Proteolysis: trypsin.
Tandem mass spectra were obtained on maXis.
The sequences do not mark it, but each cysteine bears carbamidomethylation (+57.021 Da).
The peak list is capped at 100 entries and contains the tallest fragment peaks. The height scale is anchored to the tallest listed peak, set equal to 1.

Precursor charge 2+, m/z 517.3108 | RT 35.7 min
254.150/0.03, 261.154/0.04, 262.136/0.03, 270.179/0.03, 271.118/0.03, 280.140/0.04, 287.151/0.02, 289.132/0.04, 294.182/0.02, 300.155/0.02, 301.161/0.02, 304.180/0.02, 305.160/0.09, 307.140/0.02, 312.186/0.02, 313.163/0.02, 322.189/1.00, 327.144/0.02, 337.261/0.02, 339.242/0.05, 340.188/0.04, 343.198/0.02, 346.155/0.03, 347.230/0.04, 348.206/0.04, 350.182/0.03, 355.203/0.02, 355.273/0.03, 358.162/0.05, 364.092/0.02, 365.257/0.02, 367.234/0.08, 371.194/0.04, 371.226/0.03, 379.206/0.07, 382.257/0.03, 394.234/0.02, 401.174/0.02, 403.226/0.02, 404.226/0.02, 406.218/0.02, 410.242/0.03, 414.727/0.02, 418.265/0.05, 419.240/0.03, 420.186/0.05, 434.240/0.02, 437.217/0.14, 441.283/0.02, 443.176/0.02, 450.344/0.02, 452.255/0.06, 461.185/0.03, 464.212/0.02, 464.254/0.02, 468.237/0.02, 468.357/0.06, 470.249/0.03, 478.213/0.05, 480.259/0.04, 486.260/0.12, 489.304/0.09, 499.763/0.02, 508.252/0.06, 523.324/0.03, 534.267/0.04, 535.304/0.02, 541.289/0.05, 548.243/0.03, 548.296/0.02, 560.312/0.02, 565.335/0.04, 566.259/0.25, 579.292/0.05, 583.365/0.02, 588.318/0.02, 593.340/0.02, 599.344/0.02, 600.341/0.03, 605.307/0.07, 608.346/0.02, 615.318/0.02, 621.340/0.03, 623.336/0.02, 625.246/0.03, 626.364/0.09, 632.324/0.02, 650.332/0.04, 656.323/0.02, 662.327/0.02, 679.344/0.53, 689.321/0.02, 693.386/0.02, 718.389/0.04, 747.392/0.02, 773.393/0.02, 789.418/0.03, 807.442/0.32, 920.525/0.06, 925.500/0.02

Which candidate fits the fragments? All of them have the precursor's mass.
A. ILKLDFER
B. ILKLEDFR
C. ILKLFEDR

(B)
The matched b and y ions number 7 for A, 9 for B and 7 for C.

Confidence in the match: 99%
Annotated peaks: 304.180 -> y2-H2O+, 305.160 -> y2-NH3+, 322.189 -> y2+, 337.261 -> b3-H2O+, 348.206 -> b6-NH3++, 355.273 -> b3+, 358.162 -> int. LED, 404.226 -> y6++, 420.186 -> y3-NH3+, 437.217 -> y3+, 450.344 -> b4-H2O+, 452.255 -> y7-NH3++, 468.357 -> b4+, 486.260 -> int. KLED, 566.259 -> y4+, 679.344 -> y5+, 807.442 -> y6+, 920.525 -> y7+